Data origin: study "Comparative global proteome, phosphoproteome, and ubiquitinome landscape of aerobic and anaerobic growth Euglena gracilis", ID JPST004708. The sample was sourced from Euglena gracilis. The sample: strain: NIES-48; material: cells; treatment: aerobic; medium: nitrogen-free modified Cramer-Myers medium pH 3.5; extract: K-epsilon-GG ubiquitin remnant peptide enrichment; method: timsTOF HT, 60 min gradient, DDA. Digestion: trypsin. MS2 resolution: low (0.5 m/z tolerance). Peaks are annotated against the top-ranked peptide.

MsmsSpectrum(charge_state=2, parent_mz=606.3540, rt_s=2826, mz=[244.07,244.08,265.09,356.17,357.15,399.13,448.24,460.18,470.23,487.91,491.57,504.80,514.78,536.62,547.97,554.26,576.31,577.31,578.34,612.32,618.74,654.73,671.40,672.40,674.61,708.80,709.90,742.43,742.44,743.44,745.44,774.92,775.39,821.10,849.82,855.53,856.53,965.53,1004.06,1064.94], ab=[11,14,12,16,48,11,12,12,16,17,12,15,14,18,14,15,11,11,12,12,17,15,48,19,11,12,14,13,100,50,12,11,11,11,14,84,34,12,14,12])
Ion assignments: 671.40 y6; 742.44 y7; 855.53 y8; 244.08 b3; 357.15 b4; 470.23 b5; 672.40 y6 13C; 743.44 y7 13C; 856.53 y8 13C
Top hit: DAGLIAGLNVIR (fairly confident)
Modifications: none
Molecular formula: C53H94N16O16
Calculated monoisotopic mass: 1210.7034 Da
Explained intensity: 51%
Bonds covered: 4 of 11
Observed mass: 1210.693 Da
Order not shown by the fragments: D1-G3, G7-R12